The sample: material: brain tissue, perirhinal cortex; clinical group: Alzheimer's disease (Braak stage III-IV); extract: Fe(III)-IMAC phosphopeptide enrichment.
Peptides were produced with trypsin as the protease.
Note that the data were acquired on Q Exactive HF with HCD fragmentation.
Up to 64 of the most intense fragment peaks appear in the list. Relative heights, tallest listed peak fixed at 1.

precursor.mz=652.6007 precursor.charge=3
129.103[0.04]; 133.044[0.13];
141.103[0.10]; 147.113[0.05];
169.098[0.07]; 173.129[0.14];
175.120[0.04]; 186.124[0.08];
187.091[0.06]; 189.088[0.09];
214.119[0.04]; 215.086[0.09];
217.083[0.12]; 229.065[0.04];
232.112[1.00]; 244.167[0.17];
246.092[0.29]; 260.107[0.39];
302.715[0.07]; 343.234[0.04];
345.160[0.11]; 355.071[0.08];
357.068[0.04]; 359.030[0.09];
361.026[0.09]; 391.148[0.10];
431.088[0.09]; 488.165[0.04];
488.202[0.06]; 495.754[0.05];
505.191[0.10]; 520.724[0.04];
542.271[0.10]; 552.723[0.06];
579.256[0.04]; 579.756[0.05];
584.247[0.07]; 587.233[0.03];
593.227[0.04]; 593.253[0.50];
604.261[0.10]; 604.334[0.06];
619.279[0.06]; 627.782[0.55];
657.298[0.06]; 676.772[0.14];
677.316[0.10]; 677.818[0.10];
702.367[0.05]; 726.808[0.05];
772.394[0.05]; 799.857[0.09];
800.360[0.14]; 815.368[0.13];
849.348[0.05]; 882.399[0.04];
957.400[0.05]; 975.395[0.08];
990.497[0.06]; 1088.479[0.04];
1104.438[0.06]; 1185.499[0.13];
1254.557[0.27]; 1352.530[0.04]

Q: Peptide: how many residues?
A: It contains 16 residues.

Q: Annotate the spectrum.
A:
ion	m/z
y1 +R	175.120
y4 +HTE	542.271
y5 +D	657.298
y7 +GT	815.368
y8 +C(cam)	975.395
y8²⁺	488.202
y9 +L	1088.479
y11 +PS(ph)	1352.530
y11²⁺	676.772
b2 +C(cam)V	260.107
b3 +M	391.148
b4 +N	505.191
b5 +V	604.261
y10-H3PO4²⁺	579.256
y11-H3PO4	1254.557
y11-H3PO4²⁺	627.782
y12-H3PO4²⁺	677.316
y14-H3PO4²⁺	799.857
b4-NH3	488.165
b5-NH3	587.233
a1	133.044
a2	232.112
internal-NV-CO	186.124
internal-TD-CO	189.088
internal-NV	214.119
internal-TD	217.083
internal-MN	246.092
internal-VMN	345.160
y10-H3PO4²⁺ M+1	579.756
y12-H3PO4²⁺ M+1	677.818
y14-H3PO4²⁺ M+1	800.360

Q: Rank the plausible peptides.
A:
- C(cam)VMNVPS(ph)LC(cam)GTDHTER (firm, 99%)

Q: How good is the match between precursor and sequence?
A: The computed m/z is 652.5985; the error is therefore +3.4 ppm.

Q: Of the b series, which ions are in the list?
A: b2, b3, b4 and b5.